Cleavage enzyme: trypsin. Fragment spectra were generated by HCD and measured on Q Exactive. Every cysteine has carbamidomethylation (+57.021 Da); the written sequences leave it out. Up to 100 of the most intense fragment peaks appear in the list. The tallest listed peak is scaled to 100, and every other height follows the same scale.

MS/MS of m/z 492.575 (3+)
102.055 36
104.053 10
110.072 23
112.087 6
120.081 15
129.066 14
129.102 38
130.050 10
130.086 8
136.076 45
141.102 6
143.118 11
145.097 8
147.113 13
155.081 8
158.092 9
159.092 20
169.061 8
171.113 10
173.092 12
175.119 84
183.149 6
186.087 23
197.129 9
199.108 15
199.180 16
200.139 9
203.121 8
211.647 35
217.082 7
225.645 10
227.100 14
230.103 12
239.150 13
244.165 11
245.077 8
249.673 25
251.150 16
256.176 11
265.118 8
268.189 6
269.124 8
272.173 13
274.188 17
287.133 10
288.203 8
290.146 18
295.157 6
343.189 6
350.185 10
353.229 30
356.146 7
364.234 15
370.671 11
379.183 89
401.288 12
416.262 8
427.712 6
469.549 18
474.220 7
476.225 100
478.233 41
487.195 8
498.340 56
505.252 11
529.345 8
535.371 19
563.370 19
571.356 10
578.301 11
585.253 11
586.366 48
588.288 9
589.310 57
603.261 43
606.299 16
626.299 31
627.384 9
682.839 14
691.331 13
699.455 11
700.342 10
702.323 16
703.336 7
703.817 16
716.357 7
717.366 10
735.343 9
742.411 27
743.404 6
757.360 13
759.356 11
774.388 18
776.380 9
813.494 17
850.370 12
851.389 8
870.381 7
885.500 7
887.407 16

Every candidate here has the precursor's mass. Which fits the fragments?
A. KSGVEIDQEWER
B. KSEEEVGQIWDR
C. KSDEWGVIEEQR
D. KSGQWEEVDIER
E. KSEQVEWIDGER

Answer: B (KSEEEVGQIWDR). Count the b and y ions that match: 1 for A, 12 for B, 1 for C, 1 for D and 2 for E.

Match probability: 99%
Peak labels:
102.055  Imm-E
112.087  Imm-R-NH3
158.092  y1-NH3
159.092  Imm-W
173.092  b3++
175.119  y1
199.108  b2-NH3
230.103  y3-NH3++
290.146  y2
295.157  y4++
350.185  y5-H2O++
379.183  y6-NH3++
474.220  b4
476.225  y3
585.253  b5-H2O
589.310  y4
603.261  b5
700.342  y5-NH3
717.366  y5
757.360  y6-NH3
759.356  b7
774.388  y6
870.381  b8-NH3
887.407  b8
Probable co-eluting peptide: SRFNTEDEPLLR [z=3] - y2 288.203, y3 401.288, y4 498.340, b4 505.252, b5 606.299, y5 627.384, b6 735.343, y6 742.411, b7 850.370